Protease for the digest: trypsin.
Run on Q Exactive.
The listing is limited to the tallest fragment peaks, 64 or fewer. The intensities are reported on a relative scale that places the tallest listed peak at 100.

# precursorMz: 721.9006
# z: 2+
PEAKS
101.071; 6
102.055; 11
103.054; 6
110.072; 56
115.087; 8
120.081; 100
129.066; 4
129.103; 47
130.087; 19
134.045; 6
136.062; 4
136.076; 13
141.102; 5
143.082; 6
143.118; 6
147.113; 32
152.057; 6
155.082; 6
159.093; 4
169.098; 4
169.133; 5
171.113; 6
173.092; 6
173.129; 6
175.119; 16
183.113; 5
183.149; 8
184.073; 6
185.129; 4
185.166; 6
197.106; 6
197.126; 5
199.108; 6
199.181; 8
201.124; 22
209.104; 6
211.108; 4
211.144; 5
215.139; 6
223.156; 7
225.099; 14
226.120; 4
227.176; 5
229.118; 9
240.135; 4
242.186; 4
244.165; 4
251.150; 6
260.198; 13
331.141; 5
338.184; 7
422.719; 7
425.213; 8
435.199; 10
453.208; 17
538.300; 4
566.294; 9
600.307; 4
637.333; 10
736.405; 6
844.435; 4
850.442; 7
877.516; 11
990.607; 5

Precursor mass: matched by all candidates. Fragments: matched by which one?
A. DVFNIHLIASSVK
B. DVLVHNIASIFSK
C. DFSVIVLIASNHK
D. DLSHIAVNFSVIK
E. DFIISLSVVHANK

D, DLSHIAVNFSVIK. Matched b and y fragment ions: 1 for A, 1 for B, 1 for C, 10 for D and 1 for E.

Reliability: confident
Peak annotations: 147.113 -> y(1), 260.198 -> y(2), 877.516 -> y(8), 990.607 -> y(9), 229.118 -> b(2), 453.208 -> b(4), 566.294 -> b(5), 637.333 -> b(6), 736.405 -> b(7), 850.442 -> b(8), 129.103 -> y(1)-H2O, 130.087 -> y(1)-NH3, 242.186 -> y(2)-H2O, 211.108 -> b(2)-H2O, 435.199 -> b(4)-H2O, 201.124 -> a(2), 425.213 -> a(4), 538.300 -> a(5), 143.118 -> AV-CO internal, 171.113 -> AV internal, 185.129 -> IA internal, 223.156 -> HI-CO internal, 225.099 -> SH internal, 251.150 -> HI internal, 338.184 -> LSH internal, 110.072 -> Imm-H, 120.081 -> Imm-F